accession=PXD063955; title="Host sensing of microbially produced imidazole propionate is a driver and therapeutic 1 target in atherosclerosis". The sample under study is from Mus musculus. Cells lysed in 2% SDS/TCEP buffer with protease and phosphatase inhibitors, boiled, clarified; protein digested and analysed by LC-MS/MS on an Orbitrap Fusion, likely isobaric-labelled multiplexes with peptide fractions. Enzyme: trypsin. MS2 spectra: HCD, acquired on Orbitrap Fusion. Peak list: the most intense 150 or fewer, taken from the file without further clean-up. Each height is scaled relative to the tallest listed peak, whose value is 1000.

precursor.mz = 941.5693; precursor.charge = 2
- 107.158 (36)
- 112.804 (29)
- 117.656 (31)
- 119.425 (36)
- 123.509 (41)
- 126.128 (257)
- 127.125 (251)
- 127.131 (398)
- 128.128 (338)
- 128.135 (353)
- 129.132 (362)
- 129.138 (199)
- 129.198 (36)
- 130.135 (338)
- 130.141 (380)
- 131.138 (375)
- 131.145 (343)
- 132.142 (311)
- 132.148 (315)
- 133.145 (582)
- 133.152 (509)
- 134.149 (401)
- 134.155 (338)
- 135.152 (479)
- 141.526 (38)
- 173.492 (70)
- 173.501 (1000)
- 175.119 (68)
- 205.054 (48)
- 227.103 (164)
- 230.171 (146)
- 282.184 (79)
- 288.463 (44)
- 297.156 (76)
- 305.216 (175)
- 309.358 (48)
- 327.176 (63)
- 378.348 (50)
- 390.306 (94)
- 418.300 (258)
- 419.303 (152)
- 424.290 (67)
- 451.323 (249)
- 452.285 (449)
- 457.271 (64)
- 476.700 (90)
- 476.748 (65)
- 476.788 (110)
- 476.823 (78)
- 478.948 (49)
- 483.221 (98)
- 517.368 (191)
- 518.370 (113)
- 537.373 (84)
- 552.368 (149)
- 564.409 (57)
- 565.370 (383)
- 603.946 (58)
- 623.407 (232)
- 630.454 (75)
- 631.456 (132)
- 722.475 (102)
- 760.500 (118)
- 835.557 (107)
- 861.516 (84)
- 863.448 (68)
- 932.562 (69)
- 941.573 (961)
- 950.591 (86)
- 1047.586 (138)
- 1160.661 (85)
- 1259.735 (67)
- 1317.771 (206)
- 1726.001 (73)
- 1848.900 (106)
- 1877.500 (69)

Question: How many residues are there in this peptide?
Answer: It contains 12 residues.

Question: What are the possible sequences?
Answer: [+304.2071]-FLPAQADIVATK[+304.2071]
Confidence: confident
Next best: none in contention

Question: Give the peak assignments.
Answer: 126.128 (reporter), 127.125 (reporter), 127.131 (reporter), 128.128 (reporter), 128.135 (reporter), 129.132 (reporter), 129.138 (reporter), 130.135 (reporter), 130.141 (reporter), 131.138 (reporter), 131.145 (reporter), 132.142 (reporter), 132.148 (reporter), 133.145 (reporter), 133.152 (reporter), 134.149 (reporter), 134.155 (reporter), 135.152 (reporter), 282.184 (internal LPA), 297.156 (internal PAQ), 305.216 (intact tag), 424.290 (a1), 451.323 (y1), 452.285 (b1), 483.221 (internal PAQAD), 537.373 (a2), 552.368 (y2), 565.370 (b2), 623.407 (y3), 722.475 (y4), 835.557 (y5), 861.516 (b5), 932.562 (b6), 941.573 (precursor^2), 950.591 (y6), 1047.586 (b7), 1160.661 (b8), 1259.735 (b9), 1317.771 (y10)